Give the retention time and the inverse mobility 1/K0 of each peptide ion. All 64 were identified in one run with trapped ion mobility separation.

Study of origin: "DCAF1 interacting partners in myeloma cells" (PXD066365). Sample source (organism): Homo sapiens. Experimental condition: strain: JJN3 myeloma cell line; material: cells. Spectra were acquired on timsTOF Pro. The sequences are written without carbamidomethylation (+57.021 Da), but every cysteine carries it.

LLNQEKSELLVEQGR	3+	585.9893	58.3	0.825
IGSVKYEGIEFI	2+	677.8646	92.8	0.942
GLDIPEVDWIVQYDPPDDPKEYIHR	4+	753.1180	104.4	0.925
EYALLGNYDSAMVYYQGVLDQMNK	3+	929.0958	111.6	1.134
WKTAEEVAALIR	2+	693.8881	80.9	0.975
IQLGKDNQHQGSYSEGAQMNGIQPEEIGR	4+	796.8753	65.6	0.896
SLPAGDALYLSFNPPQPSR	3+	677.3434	95.6	0.843
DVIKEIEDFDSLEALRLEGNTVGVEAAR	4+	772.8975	109.4	0.972
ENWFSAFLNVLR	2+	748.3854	117.0	0.986
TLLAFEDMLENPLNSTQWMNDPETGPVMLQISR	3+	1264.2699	117.3	1.144
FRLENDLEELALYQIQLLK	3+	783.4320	112.8	1.008
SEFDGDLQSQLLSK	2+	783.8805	81.3	1.012
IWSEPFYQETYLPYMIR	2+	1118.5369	108.2	1.209
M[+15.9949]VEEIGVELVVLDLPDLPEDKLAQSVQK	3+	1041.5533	110.4	1.085
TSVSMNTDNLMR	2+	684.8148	60.4	0.933
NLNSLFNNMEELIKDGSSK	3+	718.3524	106.7	0.924
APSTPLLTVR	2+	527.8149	60.7	0.821
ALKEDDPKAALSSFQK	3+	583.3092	56.7	0.842
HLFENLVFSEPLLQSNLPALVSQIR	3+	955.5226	113.3	1.006
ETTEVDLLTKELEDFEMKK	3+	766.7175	102.2	0.959
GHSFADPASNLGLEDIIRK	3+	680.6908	84.8	0.886
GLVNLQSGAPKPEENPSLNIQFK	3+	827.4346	86.7	0.933
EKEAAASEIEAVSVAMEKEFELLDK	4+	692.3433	110.9	0.935
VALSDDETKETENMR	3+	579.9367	47.6	0.864
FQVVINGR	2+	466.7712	54.2	0.803
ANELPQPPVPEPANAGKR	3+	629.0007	59.4	0.808
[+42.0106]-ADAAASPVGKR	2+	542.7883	37.5	0.875
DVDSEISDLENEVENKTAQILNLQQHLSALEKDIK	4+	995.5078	115.3	1.152
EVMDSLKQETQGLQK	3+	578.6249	64.2	0.832
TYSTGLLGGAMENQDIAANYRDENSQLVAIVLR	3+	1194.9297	105.4	1.127
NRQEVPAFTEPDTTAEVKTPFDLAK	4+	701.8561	86.7	0.956
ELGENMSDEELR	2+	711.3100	58.1	0.977
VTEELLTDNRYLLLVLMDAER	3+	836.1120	110.9	1.067
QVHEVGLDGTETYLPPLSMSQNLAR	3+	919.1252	93.7	0.983
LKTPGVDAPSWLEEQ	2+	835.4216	86.8	1.060
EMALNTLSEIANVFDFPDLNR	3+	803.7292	117.6	0.992
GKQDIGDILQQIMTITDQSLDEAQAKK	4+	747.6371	112.8	0.929
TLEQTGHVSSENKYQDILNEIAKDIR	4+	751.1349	94.4	0.955
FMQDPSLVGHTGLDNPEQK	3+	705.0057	68.3	0.852
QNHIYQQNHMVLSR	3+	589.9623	40.7	0.852
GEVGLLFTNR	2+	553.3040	73.1	0.894
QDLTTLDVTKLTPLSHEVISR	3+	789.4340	92.0	1.026
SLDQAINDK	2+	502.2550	39.5	0.824
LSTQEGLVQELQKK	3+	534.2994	59.8	0.829
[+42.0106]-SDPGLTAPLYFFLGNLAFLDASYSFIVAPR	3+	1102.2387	118.5	1.319
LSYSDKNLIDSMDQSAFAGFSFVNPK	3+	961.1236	106.7	1.052
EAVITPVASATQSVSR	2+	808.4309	63.9	1.012
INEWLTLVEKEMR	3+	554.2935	98.6	0.792
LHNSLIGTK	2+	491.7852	34.0	0.814
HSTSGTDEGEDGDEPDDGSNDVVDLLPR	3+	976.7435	82.6	0.975
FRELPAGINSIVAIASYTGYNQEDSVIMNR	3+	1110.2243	106.8	1.074
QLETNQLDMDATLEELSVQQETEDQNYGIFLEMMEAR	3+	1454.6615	116.3	1.226
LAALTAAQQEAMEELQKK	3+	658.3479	83.6	0.911
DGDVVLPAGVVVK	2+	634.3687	80.4	0.917
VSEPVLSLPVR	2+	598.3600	79.5	0.884
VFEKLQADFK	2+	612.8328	61.4	0.947
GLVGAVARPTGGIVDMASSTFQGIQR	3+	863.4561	96.0	1.073
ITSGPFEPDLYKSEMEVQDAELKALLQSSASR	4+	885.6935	106.2	1.060
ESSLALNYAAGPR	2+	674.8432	61.7	0.943
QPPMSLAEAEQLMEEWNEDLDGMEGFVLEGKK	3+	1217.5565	118.7	1.104
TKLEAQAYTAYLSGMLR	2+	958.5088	93.6	1.152
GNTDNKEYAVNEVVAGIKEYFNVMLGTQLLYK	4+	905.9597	118.1	1.085
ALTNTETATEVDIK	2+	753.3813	57.3	0.977
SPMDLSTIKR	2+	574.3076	48.8	0.872